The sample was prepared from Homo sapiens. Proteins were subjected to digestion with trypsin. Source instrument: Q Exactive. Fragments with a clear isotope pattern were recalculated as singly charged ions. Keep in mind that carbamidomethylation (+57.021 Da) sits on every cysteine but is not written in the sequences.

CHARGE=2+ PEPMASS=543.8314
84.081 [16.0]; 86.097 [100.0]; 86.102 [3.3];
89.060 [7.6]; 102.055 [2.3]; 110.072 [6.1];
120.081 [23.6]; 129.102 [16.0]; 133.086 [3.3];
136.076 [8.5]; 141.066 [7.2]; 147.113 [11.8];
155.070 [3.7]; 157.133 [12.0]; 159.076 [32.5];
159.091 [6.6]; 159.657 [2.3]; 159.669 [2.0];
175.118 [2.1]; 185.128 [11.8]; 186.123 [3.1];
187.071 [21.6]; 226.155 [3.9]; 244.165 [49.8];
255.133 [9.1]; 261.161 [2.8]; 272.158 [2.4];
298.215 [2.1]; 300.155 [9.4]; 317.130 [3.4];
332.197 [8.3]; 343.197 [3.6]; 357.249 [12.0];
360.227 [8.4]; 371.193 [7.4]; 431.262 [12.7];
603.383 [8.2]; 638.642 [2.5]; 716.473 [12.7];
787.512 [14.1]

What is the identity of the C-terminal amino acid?
That is lysine (K).

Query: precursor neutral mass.
Subtract 1.00728 from the m/z and multiply the result by 2: 1085.648 Da.

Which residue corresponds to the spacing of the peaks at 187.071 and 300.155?
Taking the difference yields 113.084, in agreement with leucine or isoleucine (L/I), residue mass 113.084.

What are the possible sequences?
{"N[Deamidated]ALALFVLPK": "98%"}

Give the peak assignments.
86.097 (Imm-L/I), 244.165 (y2), 159.076 (a2), 120.081 (Imm-F), 187.071 (b2), 84.081 (Imm-K-NH3), 129.102 (y1-H2O), 787.512 (y7), 716.473 (y6), 431.262 (internal ALFV), 157.133 (internal AL-CO), 357.249 (y3), 147.113 (y1), 185.128 (internal AL), 300.155 (b3), 360.227 (internal LFV), 332.197 (internal ALF), 603.383 (y5), 371.193 (b4), 226.155 (y2-H2O), 343.197 (a4), 261.161 (internal LF), 272.158 (a3)

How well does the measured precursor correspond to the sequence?
The deviation from the calculated m/z of 543.8315 is -0.2 ppm.

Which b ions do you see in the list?
b2, b3 and b4.

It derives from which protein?
Thyroxine-binding globulin (SERPINA7, P05543), residues 264 to 273.

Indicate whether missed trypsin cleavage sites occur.
Missed cleavages: none.